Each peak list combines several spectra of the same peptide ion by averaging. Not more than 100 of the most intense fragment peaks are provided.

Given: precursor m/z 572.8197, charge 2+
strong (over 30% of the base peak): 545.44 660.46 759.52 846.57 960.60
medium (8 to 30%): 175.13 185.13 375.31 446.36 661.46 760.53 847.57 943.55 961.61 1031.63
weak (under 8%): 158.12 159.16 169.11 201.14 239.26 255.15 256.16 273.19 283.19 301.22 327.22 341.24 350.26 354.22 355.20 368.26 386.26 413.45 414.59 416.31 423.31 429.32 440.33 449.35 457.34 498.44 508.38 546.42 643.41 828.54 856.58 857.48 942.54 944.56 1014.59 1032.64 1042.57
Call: LANSVDVASLR
ID confidence: almost certain, 99%
Formula: C48H85N15O17
Calculated monoisotopic mass: 1143.6248 Da
Intensity explained: 86%
Protein: Cytochrome b-c1 complex subunit Rieske, mitochondrial (P49727)
Position in protein: 185-195
Fragment annotation: 175.13: y1, 375.31: y3, 446.36: y4, 545.44: y5, 273.19: y5²⁺, 660.46: y6, 759.52: y7, 846.57: y8, 960.60: y9, 1031.63: y10, 185.13: b2, 386.26: b4, 857.48: b9, 158.12: y1-NH3, 429.32: y4-NH3, 643.41: y6-NH3, 828.54: y8-H2O, 942.54: y9-H2O, 943.55: y9-NH3, 1014.59: y10-NH3, 368.26: b4-H2O, 457.34: a5, 546.42: y5 M+1, 661.46: y6 M+1, 760.53: y7 M+1, 847.57: y8 M+1, 944.56: y9-NH3 M+1, 961.61: y9 M+1, 1032.64: y10 M+1

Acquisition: Species sampled: Zea mays. Fragmented using HCD. Fragment m/z values are accurate only to about 0.5.